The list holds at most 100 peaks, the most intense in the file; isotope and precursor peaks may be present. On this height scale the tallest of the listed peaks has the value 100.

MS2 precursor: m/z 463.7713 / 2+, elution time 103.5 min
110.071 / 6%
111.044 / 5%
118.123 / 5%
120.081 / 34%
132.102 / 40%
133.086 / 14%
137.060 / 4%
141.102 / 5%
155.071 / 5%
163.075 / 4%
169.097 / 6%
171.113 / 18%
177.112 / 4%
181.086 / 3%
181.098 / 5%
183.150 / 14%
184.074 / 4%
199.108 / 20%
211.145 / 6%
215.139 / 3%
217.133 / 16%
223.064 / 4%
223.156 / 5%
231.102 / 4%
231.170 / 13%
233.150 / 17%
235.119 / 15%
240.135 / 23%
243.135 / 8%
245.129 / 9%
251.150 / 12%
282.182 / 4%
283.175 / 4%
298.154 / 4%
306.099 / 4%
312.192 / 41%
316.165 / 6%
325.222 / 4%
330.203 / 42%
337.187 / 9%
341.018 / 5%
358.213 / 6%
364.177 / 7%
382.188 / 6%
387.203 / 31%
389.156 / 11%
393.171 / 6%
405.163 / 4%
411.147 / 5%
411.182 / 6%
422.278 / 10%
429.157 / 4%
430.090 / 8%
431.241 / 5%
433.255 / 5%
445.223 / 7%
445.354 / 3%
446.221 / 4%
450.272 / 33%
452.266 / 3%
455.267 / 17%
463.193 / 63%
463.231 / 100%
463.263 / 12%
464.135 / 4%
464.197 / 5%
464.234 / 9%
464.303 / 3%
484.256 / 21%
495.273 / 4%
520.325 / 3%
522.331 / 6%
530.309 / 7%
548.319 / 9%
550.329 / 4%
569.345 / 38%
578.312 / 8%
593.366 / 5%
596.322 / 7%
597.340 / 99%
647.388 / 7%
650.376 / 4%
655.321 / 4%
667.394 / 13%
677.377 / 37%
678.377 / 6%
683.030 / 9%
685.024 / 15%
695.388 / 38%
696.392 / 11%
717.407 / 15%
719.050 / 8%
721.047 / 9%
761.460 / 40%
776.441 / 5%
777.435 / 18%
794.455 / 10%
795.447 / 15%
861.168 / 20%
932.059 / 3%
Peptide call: FPAAPIPTL (very strong)
Modified residues: none | Calculated mass: 925.5273 Da | Error: +0.8 ppm | Matched intensity: 42% | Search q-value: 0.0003 | Source protein: Synergin gamma (SYNRG, Q9UMZ2) | Organism: Homo sapiens | Neutral mass: 925.528 Da
Peak assignments: imm. F = 120.081, y1 = 132.102, y2-H2O = 215.139, a2 = 217.133, y2 = 233.150, PAA internal = 240.135, b2 = 245.129, API internal = 282.182, b3-H2O = 298.154, y3-H2O = 312.192, b3 = 316.165, y3 = 330.203, PAAP internal = 337.187, b4 = 387.203, PAAPI internal = 450.272, b5 = 484.256, y5-H2O = 522.331, a6 = 569.345, y6-H2O = 593.366, b6 = 597.340, y8-H2O = 761.460, b8-H2O = 777.435, b8 = 795.447

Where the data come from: The sample material stems from Homo sapiens. Recorded for this sample: material: primary tumor tissue (rectum); clinical group: rectum adenocarcinoma; extract: HLA class I peptides (W6/32 immunoprecipitation). The experiment did not involve protease digestion of the sample. The measurements were made on Orbitrap Ascend.